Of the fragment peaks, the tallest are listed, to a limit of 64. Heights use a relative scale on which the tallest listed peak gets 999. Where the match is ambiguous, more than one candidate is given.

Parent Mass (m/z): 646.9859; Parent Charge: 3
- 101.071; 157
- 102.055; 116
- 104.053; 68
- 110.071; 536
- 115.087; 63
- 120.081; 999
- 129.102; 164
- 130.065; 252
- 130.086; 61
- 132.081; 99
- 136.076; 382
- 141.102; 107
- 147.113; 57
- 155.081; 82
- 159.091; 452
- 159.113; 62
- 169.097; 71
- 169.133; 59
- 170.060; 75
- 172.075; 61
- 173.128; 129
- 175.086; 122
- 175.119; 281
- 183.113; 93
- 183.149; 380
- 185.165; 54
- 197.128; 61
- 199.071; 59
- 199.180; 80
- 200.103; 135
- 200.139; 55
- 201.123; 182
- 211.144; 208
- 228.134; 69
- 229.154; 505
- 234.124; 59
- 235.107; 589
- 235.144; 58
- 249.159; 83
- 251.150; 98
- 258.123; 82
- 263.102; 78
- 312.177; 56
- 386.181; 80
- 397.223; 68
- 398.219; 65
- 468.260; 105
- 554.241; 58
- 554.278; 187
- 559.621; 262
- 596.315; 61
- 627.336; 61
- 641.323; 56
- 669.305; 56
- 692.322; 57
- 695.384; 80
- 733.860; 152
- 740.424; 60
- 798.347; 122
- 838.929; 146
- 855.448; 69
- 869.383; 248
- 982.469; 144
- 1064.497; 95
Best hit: DFPLWAQVLAEDNQHR (99%)
Modified residues: none | Theoretical neutral mass: 1937.9384 Da | Precursor error: -1.3 ppm | Intensity explained: 61% | Cleavages seen: 9 of 15 | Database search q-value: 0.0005 | Organism: Brugia malayi | Measured neutral mass: 1937.936 Da | Residues whose order the peaks leave open: D1-F2, P3-L4, W5-V8, N13-Q14
Peaks accounted for:
* 101.071 = Q immonium
* 102.055 = E immonium
* 110.071 = H immonium
* 120.081 = F immonium
* 159.091 = W immonium
* 175.119 = y1+
* 183.149 = internal PL-CO
* 200.103 = internal AQ
* 200.139 = internal QV-CO
* 211.144 = internal PL
* 228.134 = internal QV
* 235.107 = a2+
* 258.123 = internal WA
* 263.102 = b2+
* 312.177 = y2+
* 386.181 = internal WAQ
* 397.223 = internal PLW
* 468.260 = internal PLWA
* 554.278 = y4+
* 559.621 = y14+++
* 596.315 = internal PLWAQ
* 669.305 = y5+
* 695.384 = internal PLWAQV
* 733.860 = y12++
* 798.347 = y6+
* 838.929 = y14++
* 869.383 = y7+
* 982.469 = y8+

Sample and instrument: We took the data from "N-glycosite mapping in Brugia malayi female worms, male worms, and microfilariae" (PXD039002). Sample from Brugia malayi. Sample conditions: material: microfilariae; time: microfilariae; treatment: PNGase F deglycosylation in 18O water; extract: total tryptic peptides (no enrichment). enzyme=trypsin. The instrument was Q Exactive, and the fragmentation method was HCD.